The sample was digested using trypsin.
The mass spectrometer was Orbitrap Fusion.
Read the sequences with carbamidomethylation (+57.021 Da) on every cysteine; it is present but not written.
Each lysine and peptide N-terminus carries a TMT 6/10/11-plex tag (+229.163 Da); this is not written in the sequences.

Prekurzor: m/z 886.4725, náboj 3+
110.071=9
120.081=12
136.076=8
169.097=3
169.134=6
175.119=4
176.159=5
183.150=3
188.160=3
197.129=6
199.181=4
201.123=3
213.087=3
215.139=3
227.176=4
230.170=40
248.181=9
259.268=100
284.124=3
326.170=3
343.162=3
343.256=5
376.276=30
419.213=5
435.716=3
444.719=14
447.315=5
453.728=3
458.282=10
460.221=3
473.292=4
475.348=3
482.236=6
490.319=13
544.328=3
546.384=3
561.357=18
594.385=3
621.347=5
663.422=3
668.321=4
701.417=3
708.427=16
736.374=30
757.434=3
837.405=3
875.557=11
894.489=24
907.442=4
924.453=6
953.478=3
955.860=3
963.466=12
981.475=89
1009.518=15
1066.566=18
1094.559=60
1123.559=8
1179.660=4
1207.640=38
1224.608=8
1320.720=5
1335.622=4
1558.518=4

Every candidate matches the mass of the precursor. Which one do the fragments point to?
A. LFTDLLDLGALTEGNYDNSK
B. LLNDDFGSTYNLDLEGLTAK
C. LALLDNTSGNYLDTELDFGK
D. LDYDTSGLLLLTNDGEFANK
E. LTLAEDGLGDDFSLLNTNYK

D = LDYDTSGLLLLTNDGEFANK.

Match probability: 0.99
Peaks accounted for:
376.276  y1
490.319  y2
561.357  y3
708.427  y4
894.489  y6
1009.518  y7
1123.559  y8
1224.608  y9
343.256  b1
458.282  b2
621.347  b3
736.374  b4
924.453  b6
981.475  b7
1094.559  b8
1207.640  b9
1320.720  b10
473.292  y2-NH3
544.328  y3-NH3
963.466  b7-H2O
953.478  a7
1066.566  a8
197.129  int LT-H2O
199.181  int LL-CO
215.139  int LT
227.176  int LL
120.081  immonium F
136.076  immonium Y
230.170  intact tag